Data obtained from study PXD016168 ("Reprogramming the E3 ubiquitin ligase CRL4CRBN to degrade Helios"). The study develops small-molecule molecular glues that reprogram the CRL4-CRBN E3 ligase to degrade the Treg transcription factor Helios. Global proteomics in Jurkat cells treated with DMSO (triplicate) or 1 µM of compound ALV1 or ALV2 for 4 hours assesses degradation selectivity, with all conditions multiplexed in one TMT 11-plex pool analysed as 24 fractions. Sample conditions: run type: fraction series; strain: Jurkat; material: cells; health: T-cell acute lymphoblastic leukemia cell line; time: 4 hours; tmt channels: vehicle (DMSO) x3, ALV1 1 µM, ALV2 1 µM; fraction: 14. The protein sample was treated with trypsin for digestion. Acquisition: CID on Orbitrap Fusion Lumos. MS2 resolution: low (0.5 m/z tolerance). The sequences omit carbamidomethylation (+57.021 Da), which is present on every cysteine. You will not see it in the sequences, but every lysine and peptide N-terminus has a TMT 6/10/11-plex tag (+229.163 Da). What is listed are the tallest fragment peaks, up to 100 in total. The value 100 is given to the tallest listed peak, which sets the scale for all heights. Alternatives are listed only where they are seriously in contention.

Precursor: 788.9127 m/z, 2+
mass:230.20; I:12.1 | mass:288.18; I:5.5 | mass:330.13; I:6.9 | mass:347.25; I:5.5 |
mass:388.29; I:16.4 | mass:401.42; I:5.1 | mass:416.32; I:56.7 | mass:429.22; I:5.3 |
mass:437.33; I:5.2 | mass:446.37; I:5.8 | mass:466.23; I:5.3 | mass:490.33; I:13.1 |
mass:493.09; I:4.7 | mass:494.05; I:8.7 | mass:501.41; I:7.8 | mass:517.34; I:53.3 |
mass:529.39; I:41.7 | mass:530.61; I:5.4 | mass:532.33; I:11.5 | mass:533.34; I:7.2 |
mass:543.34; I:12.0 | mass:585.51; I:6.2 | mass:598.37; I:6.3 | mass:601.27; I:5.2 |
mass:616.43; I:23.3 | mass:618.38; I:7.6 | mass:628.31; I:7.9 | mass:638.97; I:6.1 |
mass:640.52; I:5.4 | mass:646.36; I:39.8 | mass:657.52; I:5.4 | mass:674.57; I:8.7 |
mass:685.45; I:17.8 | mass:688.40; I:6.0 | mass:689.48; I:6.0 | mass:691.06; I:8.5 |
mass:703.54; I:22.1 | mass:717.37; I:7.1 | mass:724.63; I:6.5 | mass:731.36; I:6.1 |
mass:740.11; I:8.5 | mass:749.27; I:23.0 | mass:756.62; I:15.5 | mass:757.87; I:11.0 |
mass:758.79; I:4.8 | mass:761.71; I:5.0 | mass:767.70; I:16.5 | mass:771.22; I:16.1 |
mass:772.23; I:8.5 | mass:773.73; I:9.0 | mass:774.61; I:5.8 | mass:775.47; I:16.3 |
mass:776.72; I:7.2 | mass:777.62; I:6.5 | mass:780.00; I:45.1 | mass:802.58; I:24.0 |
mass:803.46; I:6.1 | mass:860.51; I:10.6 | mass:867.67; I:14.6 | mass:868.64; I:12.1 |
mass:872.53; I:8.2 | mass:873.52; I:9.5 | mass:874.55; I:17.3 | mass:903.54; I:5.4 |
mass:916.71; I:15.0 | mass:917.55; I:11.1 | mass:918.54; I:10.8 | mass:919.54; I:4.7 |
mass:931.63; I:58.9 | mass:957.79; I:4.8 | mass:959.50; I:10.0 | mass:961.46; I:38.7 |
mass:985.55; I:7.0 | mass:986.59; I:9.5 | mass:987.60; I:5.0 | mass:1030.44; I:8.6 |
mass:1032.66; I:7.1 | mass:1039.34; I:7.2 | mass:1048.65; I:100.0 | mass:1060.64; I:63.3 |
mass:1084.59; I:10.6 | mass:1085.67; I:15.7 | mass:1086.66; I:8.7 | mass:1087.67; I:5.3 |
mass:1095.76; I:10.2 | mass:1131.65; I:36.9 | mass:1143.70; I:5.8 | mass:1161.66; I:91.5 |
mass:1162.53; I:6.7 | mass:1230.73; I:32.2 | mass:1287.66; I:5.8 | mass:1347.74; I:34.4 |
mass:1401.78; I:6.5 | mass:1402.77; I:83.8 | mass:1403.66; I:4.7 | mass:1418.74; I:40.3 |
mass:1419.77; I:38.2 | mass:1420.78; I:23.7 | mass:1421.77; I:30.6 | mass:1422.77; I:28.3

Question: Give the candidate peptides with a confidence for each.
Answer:
- WLSSVEEAVGDR - 0.99

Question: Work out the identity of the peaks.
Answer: y3 +GDR at 347.25 | y4 +V at 446.37 | y5 +A at 517.34 | y6 +E at 646.36 | y7 +E at 775.47 | y8 +V at 874.55 | y9 +S at 961.46 | y10 +S at 1048.65 | y11 +L at 1161.66 | b1 +W at 416.32 | b2 +L at 529.39 | b3 +S at 616.43 | b4 +S at 703.54 | b5 +V at 802.58 | b6 +E at 931.63 | b7 +E at 1060.64 | b8 +A at 1131.65 | b9 +V at 1230.73 | b10 +G at 1287.66 | b11 +D at 1402.77 | y3-NH3 at 330.13 | y6-H2O at 628.31 | y11-H2O at 1143.70 | b3-H2O at 598.37 | b4-H2O at 685.45 | a1 at 388.29 | a2 at 501.41 | a6 at 903.54 | a7 at 1032.66 | prec-H2O 2+ at 780.00 | b5 iso1 at 803.46 | y11 iso1 at 1162.53 | b11 iso1 at 1403.66

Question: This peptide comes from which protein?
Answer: EF-hand calcium-binding domain-containing protein 4B (CRACR2A, Q9BSW2), residues 639 to 650.

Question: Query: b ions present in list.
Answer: b1, b2, b3, b4, b5, b6, b7, b8, b9, b10 and b11.

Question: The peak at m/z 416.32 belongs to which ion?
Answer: The peak at m/z 416.32 is assigned to b1, which represents the first residue (W), charge 1+.